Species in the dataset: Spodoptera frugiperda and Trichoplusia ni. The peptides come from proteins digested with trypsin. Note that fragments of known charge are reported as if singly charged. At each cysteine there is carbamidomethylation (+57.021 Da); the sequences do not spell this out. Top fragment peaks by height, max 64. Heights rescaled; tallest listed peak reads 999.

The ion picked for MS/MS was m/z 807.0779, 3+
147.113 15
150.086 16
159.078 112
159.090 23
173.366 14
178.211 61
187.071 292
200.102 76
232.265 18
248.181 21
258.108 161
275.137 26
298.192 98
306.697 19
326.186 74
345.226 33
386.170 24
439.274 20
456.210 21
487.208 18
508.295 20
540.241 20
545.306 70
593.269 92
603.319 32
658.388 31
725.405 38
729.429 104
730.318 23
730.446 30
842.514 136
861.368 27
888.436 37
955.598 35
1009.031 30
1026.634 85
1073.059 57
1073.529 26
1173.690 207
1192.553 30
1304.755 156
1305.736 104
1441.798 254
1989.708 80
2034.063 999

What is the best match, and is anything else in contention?
* DAAQPATDAHHMFALLALAEIGR [0.99]

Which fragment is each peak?
y19	2034.063
b2	187.071
y13	1441.798
y11	1173.690
b3	258.108
y12	1304.755
y8	842.514
a2	159.078
y7	729.429
internal-PATDAH	593.269
y10	1026.634
internal-AQ	200.102
y5	545.306
y20-17(2+)	1073.059
y9	955.598
y3	345.226
y6	658.388
y19-17(2+)	1009.031
b4	386.170
internal-PATDA	456.210

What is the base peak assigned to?
The peak at m/z 2034.063 is the ion y19, which here means the last 19 residues (PATDAHHMFALLALAEIGR), charge 1+.

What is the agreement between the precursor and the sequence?
Since the calculated m/z is 807.0777, the error works out to +0.2 ppm.

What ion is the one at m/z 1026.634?
The peak at m/z 1026.634 comes from y10, that is, the last 10 residues (ALLALAEIGR), charge 1+.

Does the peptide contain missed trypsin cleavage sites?
The peptide contains none.